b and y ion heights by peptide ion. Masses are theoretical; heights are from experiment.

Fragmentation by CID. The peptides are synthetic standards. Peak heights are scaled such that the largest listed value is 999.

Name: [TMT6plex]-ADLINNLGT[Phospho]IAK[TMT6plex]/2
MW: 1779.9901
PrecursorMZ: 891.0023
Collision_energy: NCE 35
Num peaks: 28
301.207 40 b(1)
376.276 480 y(1)
416.234 500 b(2)
447.313 350 y(2)
456.262 50 y(6)²⁺
513.283 70 y(7)²⁺
529.318 230 b(3)
560.397 619 y(3)
570.305 50 y(8)²⁺
626.847 60 y(9)²⁺
642.402 300 b(4)
683.389 40 y(10)²⁺
740.902 50 y(11)²⁺
741.411 90 y(4)
756.445 240 b(5)
798.432 999 y(5)
870.488 519 b(6)
911.516 70 y(6)
983.572 310 b(7)
1025.559 100 y(7)
1040.594 110 b(8)
1139.602 130 y(8)
1221.608 50 b(9)
1252.686 60 y(9)
1334.692 10 b(10)
1365.770 160 y(10)
1405.729 110 b(11)
1480.797 20 y(11)

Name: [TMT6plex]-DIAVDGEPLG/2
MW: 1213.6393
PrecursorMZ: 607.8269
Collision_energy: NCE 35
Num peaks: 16
189.123 10 y(2)
286.176 500 y(3)
345.197 10 b(1)
415.219 10 y(4)
458.281 30 b(2)
472.240 40 y(5)
529.318 30 b(3)
587.267 100 y(6)
628.387 110 b(4)
686.336 20 y(7)
743.414 50 b(5)
757.373 10 y(8)
800.435 20 b(6)
870.457 130 y(9)
929.478 999 b(7)
1026.531 30 b(8)

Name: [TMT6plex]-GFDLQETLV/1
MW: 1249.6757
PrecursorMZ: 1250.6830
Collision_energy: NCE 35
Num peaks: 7
434.260 50 b(2)
549.287 719 b(3)
662.371 220 b(4)
790.430 500 b(5)
919.472 809 b(6)
1020.520 809 b(7)
1133.604 999 b(8)

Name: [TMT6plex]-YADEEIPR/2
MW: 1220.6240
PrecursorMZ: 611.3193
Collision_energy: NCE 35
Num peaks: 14
175.119 20 y(1)
272.172 100 y(2)
385.256 380 y(3)
393.234 80 b(1)
464.271 60 b(2)
514.298 250 y(4)
579.298 999 b(3)
643.341 809 y(5)
708.340 240 b(4)
758.368 50 y(6)
829.405 130 y(7)
837.383 619 b(5)
950.467 320 b(6)
1047.520 40 b(7)

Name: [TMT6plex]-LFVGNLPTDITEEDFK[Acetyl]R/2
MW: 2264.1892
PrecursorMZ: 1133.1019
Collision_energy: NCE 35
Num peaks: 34
343.254 100 b(1)
345.224 10 y(2)
490.323 270 b(2)
492.293 300 y(3)
589.391 250 b(3)
607.320 110 y(4)
646.413 130 b(4)
696.836 10 y(11)²⁺
736.362 110 y(5)
760.456 639 b(5)
865.405 60 y(6)
873.540 689 b(6)
888.444 40 y(15)²⁺
961.978 30 y(16)²⁺
966.453 160 y(7)
970.592 20 b(7)
1046.046 20 b(16)²⁺
1071.640 70 b(8)
1079.537 749 y(8)
1186.667 480 b(9)
1194.564 60 y(9)
1295.611 40 y(10)
1299.751 110 b(10)
1392.664 999 y(11)
1400.799 30 b(11)
1505.748 150 y(12)
1529.841 60 b(12)
1619.791 80 y(13)
1658.884 70 b(13)
1676.813 350 y(14)
1773.911 200 b(14)
1775.881 160 y(15)
1920.979 20 b(15)
1922.949 130 y(16)

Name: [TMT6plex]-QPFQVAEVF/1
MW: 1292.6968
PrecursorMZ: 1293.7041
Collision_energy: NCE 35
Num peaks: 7
602.350 50 b(3)
730.409 240 b(4)
829.477 320 b(5)
900.514 230 b(6)
936.483 90 y(8)
1029.557 779 b(7)
1128.625 999 b(8)

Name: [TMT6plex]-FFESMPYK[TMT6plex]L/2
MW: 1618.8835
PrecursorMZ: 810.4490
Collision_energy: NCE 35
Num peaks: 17
377.239 180 b(1)
484.278 20 y(6)²⁺
489.360 130 y(2)
524.307 200 b(2)
622.333 180 y(8)²⁺
652.423 120 y(3)
653.350 440 b(3)
740.382 310 b(4)
744.902 999 b(8)²⁺
749.476 939 y(4)
871.422 410 b(5)
880.516 190 y(5)
967.548 350 y(6)
968.475 170 b(6)
1096.591 150 y(7)
1131.538 80 b(7)
1243.659 260 y(8)

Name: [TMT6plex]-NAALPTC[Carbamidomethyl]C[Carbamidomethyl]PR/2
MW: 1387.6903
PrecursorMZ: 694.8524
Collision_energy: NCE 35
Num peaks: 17
272.172 60 y(2)
344.213 260 b(1)
395.670 10 y(6)²⁺
415.250 330 b(2)
432.202 50 y(3)
486.287 709 b(3)
487.731 10 y(8)²⁺
592.233 50 y(4)
599.371 999 b(4)
790.333 989 y(6)
797.472 80 b(6)
903.418 310 y(7)
957.503 90 b(7)
974.455 300 y(8)
1045.492 300 y(9)
1117.533 90 b(8)
1214.586 40 b(9)

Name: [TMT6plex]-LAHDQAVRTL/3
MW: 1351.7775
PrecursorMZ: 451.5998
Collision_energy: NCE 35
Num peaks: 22
233.150 10 y(2)
244.663 50 y(4)²⁺
276.179 290 b(3)²⁺
333.692 629 b(4)²⁺
343.254 70 b(1)
344.211 20 y(6)²⁺
389.251 160 y(3)
397.722 559 b(5)²⁺
401.725 20 y(7)²⁺
414.291 999 b(2)
433.240 240 b(6)²⁺
470.254 40 y(8)²⁺
482.774 40 b(7)²⁺
488.319 250 y(4)
505.773 10 y(9)²⁺
551.350 240 b(3)
559.356 480 y(5)
560.825 170 b(8)²⁺
611.349 30 b(9)²⁺
666.377 100 b(4)
687.415 240 y(6)
802.442 150 y(7)

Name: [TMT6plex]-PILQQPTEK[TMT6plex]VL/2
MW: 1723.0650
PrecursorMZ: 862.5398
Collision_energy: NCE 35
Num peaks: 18
440.307 300 b(2)
553.391 290 b(3)
588.428 180 y(3)
681.450 400 b(4)
699.432 40 y(10)²⁺
717.471 40 y(4)
747.458 559 b(9)²⁺
796.992 999 b(10)²⁺
809.508 639 b(5)
818.518 30 y(5)
906.561 10 b(6)
915.571 829 y(6)
1007.609 30 b(7)
1043.630 240 y(7)
1136.651 150 b(8)
1171.688 240 y(8)
1284.772 250 y(9)
1397.857 40 y(10)

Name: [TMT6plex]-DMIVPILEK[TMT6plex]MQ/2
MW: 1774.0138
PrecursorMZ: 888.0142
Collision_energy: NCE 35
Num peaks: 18
345.197 130 b(1)
476.238 260 b(2)
589.322 500 b(3)
635.375 100 y(3)
688.390 589 b(4)
749.459 240 b(9)²⁺
764.417 70 y(4)
785.443 20 b(5)
814.980 410 b(10)²⁺
877.501 50 y(5)
898.527 30 b(6)
990.586 30 y(6)
1011.611 30 b(7)
1087.638 999 y(7)
1140.654 60 b(8)
1186.707 260 y(8)
1299.791 80 y(9)
1430.831 80 y(10)

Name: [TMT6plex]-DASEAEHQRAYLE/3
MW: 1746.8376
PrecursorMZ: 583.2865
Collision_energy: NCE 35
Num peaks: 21
261.145 100 y(2)
345.197 43 b(1)
416.234 29 b(2)
458.735 157 y(7)²⁺
485.227 143 b(7)²⁺
503.266 43 b(3)
549.257 86 b(8)²⁺
558.775 128 y(9)²⁺
627.307 114 b(9)²⁺
632.309 357 b(4)
651.346 157 y(5)
662.826 300 b(10)²⁺
702.331 29 y(12)²⁺
703.346 200 b(5)
744.357 999 b(11)²⁺
779.405 300 y(6)
800.899 514 b(12)²⁺
832.389 400 b(6)
916.464 128 y(7)
969.448 29 b(7)
1045.506 29 y(8)